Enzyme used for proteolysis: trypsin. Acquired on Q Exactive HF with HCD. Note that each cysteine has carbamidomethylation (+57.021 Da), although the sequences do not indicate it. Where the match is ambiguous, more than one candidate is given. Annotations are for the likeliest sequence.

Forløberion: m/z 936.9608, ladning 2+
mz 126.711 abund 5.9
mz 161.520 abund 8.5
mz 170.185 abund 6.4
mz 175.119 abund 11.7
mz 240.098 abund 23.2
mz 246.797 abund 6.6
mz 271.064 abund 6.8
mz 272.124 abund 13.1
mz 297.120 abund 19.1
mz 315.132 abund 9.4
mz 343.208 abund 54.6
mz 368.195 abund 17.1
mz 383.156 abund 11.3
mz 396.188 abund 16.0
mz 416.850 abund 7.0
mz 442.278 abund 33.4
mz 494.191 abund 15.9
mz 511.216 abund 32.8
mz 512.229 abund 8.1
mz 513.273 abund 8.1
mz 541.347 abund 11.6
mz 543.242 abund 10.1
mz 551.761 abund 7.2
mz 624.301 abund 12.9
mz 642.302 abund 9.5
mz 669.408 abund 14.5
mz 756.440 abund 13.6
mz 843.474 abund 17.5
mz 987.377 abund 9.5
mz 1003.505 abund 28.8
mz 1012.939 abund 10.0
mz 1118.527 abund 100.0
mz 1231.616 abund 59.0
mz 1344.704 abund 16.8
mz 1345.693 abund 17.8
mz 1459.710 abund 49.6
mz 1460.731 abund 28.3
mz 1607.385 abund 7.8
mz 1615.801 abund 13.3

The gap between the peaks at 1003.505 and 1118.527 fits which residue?
The separation is 115.022, consistent with aspartate (D) at residue mass 115.027.

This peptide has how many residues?
The peptide is 18 residues long.

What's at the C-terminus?
R = arginine.

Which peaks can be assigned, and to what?
175.12 [y1]; 240.10 [b2-H2O]; 272.12 [int GVD]; 297.12 [b3-H2O]; 315.13 [b3]; 343.21 [y3]; 396.19 [b4-H2O]; 442.28 [y4]; 511.22 [b5-H2O]; 541.35 [y5]; 624.30 [b6-H2O]; 642.30 [b6]; 669.41 [y7]; 756.44 [y8]; 843.47 [y9]; 1003.51 [y10]; 1118.53 [y11]; 1231.62 [y12]; 1344.70 [y13]; 1459.71 [y14]; 1615.80 [y16]

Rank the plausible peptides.
EQGVDLIDCSSGAVVPAR
Match confidence: 0.99

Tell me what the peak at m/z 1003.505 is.
At m/z 1003.505 the ion is y10, which denotes the last 10 residues (CSSGAVVPAR), charge 1+.

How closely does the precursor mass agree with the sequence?
The theoretical m/z is 936.9596, which gives an error of +1.2 ppm.

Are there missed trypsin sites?
Missed sites: 0.